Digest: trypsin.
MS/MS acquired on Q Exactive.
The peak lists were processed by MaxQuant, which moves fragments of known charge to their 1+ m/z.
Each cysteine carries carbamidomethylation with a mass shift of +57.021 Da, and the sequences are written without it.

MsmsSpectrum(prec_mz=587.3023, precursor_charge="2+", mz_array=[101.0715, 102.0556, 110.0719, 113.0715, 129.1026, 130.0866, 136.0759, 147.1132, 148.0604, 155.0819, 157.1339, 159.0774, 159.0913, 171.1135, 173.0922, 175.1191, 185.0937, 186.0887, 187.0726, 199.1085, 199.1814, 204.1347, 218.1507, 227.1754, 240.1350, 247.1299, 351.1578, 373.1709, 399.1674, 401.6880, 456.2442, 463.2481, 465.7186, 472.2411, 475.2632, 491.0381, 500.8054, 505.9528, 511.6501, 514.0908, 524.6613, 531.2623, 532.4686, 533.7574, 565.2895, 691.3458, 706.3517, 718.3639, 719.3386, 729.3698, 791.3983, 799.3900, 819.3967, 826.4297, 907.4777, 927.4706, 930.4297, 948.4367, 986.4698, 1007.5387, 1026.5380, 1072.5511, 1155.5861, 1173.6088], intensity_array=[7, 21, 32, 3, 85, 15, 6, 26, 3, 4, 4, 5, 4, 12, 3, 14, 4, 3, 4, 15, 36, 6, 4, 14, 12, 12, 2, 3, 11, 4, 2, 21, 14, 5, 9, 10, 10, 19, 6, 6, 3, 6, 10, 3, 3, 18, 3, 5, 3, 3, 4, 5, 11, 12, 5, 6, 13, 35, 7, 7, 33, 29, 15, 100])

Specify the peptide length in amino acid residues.
10 residues long.

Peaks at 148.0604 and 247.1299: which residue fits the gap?
The spacing of 99.0695 matches valine (V), whose residue mass is 99.0684.

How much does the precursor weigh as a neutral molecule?
1172.590 Da, where the mass equals 2 times (m/z − 1.00728).

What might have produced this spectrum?
TPEKVDEKVE
Match confidence: 99%

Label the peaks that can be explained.
Imm-E 102.0556
y1 148.0604
a2 171.1135
b2 199.1085
y2 247.1299
b4 456.2442
y6 718.3639
b7 799.3900
b8 927.4706
b9 1026.5380
y9 1072.5511

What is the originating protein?
Uncharacterized protein (Tb10.389.1780, Q389E1), residues 122 to 131.